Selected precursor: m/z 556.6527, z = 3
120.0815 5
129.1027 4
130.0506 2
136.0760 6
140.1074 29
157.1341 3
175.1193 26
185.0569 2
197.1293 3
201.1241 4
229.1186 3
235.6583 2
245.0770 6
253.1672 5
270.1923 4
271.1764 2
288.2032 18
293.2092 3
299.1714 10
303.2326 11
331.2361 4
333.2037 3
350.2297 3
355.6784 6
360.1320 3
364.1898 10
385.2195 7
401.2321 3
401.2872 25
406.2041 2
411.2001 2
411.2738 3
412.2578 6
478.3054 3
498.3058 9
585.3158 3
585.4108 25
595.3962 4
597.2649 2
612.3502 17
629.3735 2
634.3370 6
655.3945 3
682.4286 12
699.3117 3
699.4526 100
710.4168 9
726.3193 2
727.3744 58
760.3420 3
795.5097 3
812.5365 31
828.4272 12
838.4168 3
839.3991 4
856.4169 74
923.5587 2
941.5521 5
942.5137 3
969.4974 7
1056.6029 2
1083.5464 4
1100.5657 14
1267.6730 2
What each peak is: 175.1193 = y(1) +R, 288.2032 = y(2) +L, 401.2872 = y(3) +L, 585.4108 = y(4) +K(prop), 293.2092 = y(4)^2+, 699.4526 = y(5) +N, 350.2297 = y(5)^2+, 812.5365 = y(6) +I, 1056.6029 = y(8) +DE, 270.1923 = b(2) +IR, 385.2195 = b(3) +D, 498.3058 = b(4) +L, 612.3502 = b(5) +N, 727.3744 = b(6) +D, 364.1898 = b(6)^2+, 856.4169 = b(7) +E, 969.4974 = b(8) +I, 1083.5464 = b(9) +N, 1267.6730 = b(10) +K(prop), 634.3370 = b(10)^2+, 271.1764 = y(2)-NH3, 682.4286 = y(5)-NH3, 795.5097 = y(6)-NH3, 253.1672 = b(2)-NH3, 355.6784 = b(6)-NH3^2+, 839.3991 = b(7)-NH3, 828.4272 = a(7), 201.1241 = int(DL-CO), 229.1186 = int(DL), 245.0770 = int(DE), 299.1714 = int(NK(prop)), 412.2578 = int(INK(prop))
Best hit: IRDLNDEINK(prop)LLR - 0.90
PTMs: propionylation on K10 | Calculated monoisotopic mass: 1666.9366 Da | Matched intensity: 77% | Backbone bonds with an ion: 11 of 12 | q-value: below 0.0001 | Protein match: Pre-mRNA-splicing factor ISY1 homolog (ISY1, Q9ULR0) | Taxon: Homo sapiens | Neutral mass: 1666.936 Da

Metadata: Biological source: Homo sapiens. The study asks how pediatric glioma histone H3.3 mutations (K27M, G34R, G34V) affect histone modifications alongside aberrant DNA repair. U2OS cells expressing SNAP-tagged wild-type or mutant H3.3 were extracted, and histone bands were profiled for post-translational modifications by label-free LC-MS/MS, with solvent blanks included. Experimental condition: strain: U2OS; material: cells (histone gel bands from total extract). Enzyme used for proteolysis: trypsin. Instrument used: Q Exactive HF. Fragmentation used: HCD.